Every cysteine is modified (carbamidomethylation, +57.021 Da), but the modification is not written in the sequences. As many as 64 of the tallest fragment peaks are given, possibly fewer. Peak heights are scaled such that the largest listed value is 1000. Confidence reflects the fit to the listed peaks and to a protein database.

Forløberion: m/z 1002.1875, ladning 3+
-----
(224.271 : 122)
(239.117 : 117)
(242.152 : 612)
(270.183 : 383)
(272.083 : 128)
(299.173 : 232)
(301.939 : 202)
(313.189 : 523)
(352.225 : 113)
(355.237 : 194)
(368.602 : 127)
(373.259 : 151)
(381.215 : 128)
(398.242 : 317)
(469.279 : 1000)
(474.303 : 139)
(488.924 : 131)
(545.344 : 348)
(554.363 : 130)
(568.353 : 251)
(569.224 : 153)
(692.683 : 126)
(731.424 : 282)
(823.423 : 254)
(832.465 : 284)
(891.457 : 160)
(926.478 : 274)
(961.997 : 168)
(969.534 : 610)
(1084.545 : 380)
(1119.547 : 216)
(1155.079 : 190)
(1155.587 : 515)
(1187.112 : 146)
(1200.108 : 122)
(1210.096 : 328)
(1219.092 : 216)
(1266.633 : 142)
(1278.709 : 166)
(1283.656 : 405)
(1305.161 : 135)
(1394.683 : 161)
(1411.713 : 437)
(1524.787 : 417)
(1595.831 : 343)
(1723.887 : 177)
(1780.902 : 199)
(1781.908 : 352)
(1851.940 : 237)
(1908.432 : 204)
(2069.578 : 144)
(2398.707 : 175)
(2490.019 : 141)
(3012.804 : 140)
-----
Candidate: [Carbamyl]-ILQAVQAAEDAAGQALQQADHTWATVVR
Confidence in the match: likely, 80%
Next best: other [unlikely, 20%]
Peaks accounted for: 239.117: int HT; 242.152: int LQ; 270.183: b2; 299.173: int QAV; 313.189: int LQA; 373.259: y3; 381.215: b3-NH3; 398.242: b3; 469.279: b4; 474.303: y4; 545.344: y5; 568.353: b5; 731.424: y6; 832.465: y7; 926.478: y17++; 961.997: y18++; 969.534: y8; 1084.545: y9; 1119.547: y21++; 1155.079: y22++; 1155.587: y10; 1210.096: y23-H2O++; 1219.092: y23++; 1266.633: y11-NH3; 1283.656: y11; 1394.683: y12-NH3; 1411.713: y12; 1524.787: y13; 1595.831: y14; 1723.887: y15; 1780.902: y16; 1781.908: y16 13C; 1851.940: y17

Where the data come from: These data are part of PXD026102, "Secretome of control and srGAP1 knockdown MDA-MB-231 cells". Sampled organism(s): Homo sapiens. Experimental condition: strain: MDA-MB-231; material: conditioned medium (secretome); health: breast cancer; time: 48 h conditioning. Peptides were generated by digestion with trypsin. Acquisition instrument: Q Exactive HF.